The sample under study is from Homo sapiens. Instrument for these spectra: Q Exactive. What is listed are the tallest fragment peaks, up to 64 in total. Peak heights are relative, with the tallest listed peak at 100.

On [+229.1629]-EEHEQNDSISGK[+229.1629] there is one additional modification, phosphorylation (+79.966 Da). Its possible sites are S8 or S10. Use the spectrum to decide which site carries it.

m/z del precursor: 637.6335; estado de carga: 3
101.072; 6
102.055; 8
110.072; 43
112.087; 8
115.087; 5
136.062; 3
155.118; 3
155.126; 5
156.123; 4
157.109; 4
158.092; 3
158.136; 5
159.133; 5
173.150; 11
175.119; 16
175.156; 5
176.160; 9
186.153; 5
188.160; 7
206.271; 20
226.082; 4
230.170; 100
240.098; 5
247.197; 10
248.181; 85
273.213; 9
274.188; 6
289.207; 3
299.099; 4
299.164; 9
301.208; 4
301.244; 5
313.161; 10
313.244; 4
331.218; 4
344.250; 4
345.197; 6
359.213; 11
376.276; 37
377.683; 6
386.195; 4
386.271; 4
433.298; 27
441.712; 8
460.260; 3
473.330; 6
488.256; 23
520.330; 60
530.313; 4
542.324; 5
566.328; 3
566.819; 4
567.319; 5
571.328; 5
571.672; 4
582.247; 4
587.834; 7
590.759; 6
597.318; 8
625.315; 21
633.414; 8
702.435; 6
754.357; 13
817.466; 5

S8, not S10, is consistent with y3 at 520.330 and y4 at 633.414. The site of modification is S8; the peptide is [+229.1629]-EEHEQNDS[+79.9663]ISGK[+229.1629].

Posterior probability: 0.99
Ion assignments: 101.072 -> imm Q; 102.055 -> imm E; 110.072 -> imm H; 230.170 -> tag ion; 313.161 -> b3++; 331.218 -> a1; 359.213 -> b1; 376.276 -> y1; 377.683 -> b4++; 433.298 -> y2; 441.712 -> b5++; 460.260 -> a2; 488.256 -> b2; 520.330 -> y3; 590.759 -> b8-H3PO4++; 597.318 -> a3; 625.315 -> b3; 633.414 -> y4; 702.435 -> y5-H3PO4; 754.357 -> b4; 817.466 -> y6-H3PO4